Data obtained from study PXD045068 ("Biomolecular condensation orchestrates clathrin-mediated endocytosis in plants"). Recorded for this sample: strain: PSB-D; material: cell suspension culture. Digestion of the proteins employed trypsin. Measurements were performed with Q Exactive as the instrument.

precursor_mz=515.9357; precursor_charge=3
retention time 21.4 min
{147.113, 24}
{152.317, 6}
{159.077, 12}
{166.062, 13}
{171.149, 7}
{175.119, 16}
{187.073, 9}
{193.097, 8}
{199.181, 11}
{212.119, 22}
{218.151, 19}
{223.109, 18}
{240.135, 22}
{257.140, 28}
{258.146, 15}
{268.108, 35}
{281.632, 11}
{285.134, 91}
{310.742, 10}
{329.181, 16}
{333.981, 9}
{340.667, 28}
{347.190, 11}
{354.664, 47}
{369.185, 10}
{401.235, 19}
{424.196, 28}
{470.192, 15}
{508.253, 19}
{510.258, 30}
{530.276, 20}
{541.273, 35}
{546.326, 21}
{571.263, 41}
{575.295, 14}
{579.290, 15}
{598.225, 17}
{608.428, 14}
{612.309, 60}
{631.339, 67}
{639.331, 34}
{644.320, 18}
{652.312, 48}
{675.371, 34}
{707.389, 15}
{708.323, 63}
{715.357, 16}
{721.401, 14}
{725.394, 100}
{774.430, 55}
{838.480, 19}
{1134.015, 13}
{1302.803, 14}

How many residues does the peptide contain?
It contains 14 residues.

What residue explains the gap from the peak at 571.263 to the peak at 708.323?
The gap is 137.060, which matches histidine (H), residue mass 137.059.

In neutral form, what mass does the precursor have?
Applying (m/z − 1.00728) × 3 yields 1544.785 Da.

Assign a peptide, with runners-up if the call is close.
1. FHSAQHILAGHEAK | 0.99

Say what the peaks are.
147.113 y1, 218.151 y2, 347.190 y3, 541.273 y5, 612.309 y6, 725.394 y7, 838.480 y8, 631.339 y12^2+, 285.134 b2, 571.263 b5, 708.323 b6, 354.664 b6^2+, 329.181 y3-18, 707.389 y7-18, 257.140 a2, 510.258 precursor-17^3+, 159.077 int SA, 424.196 int HSAQ
Looks chimeric with: RLMENAEEYHQK (3+, m/z 516.58): 401.235 b3, 530.276 b4, 575.295 y4, 644.320 b5, 715.357 b6